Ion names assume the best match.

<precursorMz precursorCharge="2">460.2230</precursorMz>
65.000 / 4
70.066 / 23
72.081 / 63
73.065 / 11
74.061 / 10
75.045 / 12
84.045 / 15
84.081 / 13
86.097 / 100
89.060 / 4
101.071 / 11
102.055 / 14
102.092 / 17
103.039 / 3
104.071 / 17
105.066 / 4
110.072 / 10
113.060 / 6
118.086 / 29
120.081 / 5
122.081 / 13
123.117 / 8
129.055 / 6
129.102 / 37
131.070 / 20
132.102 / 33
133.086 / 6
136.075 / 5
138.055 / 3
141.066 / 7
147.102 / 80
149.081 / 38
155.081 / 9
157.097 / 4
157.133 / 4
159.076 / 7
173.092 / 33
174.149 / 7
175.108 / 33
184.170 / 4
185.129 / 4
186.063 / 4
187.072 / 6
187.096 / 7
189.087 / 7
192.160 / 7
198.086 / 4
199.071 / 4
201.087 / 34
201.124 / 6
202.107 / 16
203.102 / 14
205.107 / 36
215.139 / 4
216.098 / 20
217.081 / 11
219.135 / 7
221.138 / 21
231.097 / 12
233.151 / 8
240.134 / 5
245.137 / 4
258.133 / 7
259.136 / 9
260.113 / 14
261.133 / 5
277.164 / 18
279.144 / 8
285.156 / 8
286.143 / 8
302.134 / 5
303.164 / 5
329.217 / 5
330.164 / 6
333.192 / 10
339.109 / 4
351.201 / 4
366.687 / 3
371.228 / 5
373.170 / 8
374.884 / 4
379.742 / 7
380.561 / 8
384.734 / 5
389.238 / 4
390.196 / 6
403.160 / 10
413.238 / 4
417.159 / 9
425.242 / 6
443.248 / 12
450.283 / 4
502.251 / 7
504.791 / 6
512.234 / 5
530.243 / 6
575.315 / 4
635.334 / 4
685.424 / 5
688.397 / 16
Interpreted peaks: 118.086: y1 +V; 175.108: y2 +G; 303.164: y3 +Q; 390.196: y4 +S; 201.087: b2 +AE; 302.134: b3 +T; 417.159: b4 +D; 530.243: b5 +L; 157.097: y2-H2O; 285.156: y3-H2O; 286.143: y3-NH3; 373.170: y4-NH3; 512.234: b5-H2O; 173.092: a2; 502.251: a5; 330.164: TDL internal; 72.081: imm V; 74.061: imm T; 84.045: imm E-H2O; 86.097: imm L/I; 101.071: imm Q; 102.055: imm E
First choice: AETDLSQGV
How sure: 0.99
Not ruled out: nothing close
Precursor error: +2.2 ppm
Bonds covered: 7 of 8
From protein: Extended synaptotagmin-1 (ESYT1, Q9BSJ8)
Organism: Homo sapiens
Measured neutral mass: 918.431 Da
Order not shown by the fragments: A1-E2

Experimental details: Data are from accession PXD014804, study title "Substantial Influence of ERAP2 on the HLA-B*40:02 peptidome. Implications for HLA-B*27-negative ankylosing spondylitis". Sample origin: Homo sapiens. Recorded for this sample: strain: HMy2.C1R transfected with HLA-B*40:02; material: B lymphoblastoid cells; extract: HLA class I-bound peptides (W6/32 immunoaffinity, acid elution). There was no protease digestion in this experiment. Instrument used: Q Exactive. Fragmentation used: HCD.